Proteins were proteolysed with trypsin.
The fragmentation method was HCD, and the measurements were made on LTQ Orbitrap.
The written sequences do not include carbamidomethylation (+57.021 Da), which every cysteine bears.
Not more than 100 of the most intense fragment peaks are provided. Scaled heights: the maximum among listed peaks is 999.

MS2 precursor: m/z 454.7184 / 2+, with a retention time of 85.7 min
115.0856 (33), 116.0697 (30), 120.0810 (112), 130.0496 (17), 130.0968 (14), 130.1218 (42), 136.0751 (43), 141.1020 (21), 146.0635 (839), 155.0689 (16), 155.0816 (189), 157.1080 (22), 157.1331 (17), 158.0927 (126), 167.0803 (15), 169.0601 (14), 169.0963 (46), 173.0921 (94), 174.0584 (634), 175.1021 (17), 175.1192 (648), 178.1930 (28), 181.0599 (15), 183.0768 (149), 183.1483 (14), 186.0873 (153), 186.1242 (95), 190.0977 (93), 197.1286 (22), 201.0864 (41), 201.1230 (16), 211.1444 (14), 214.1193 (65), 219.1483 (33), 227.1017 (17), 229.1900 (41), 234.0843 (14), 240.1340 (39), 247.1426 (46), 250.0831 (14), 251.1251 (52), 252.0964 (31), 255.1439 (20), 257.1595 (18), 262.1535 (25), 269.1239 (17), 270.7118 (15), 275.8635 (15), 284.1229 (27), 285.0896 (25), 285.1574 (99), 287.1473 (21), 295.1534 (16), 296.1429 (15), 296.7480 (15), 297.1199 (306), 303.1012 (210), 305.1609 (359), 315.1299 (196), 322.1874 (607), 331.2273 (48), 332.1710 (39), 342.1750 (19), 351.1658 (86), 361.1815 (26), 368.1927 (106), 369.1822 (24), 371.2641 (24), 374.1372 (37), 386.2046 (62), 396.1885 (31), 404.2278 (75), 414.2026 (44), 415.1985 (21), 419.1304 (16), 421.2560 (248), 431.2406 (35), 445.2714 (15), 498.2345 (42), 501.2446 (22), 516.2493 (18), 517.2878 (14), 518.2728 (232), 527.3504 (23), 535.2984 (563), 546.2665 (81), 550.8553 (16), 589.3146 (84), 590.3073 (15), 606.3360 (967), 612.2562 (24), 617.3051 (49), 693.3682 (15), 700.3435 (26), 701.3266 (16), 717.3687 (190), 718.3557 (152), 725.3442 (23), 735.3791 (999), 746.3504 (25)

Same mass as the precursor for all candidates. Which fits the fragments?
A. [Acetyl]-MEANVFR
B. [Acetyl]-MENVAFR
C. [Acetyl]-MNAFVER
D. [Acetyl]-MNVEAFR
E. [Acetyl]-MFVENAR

A fits best. How many b and y ions does each candidate match? 10 for A, 7 for B, 4 for C, 5 for D and 4 for E.

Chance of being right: 99%
Annotated peaks:
735.38,y6
606.34,y5
146.06,a1
175.12,y1
174.06,b1
322.19,y2
535.30,y4
305.16,y2-NH3
297.12,int. EAN-H2O
421.26,y3
518.27,y4-NH3
303.10,b2
315.13,int. EAN
717.37,y6-H2O
186.09,int. AN
718.36,y6-NH3
183.08,int. EA-H2O
158.09,y1-NH3
120.08,imm F
368.19,y6^2+
285.16,int. ANV
186.12,int. NV-CO
173.09,int. EA-CO
589.31,y5-NH3
404.23,y3-NH3
214.12,int. NV
247.14,int. VF
201.09,int. EA
374.14,b3
219.15,int. VF-CO
285.09,b2-H2O
157.11,y1-H2O
517.29,y4-H2O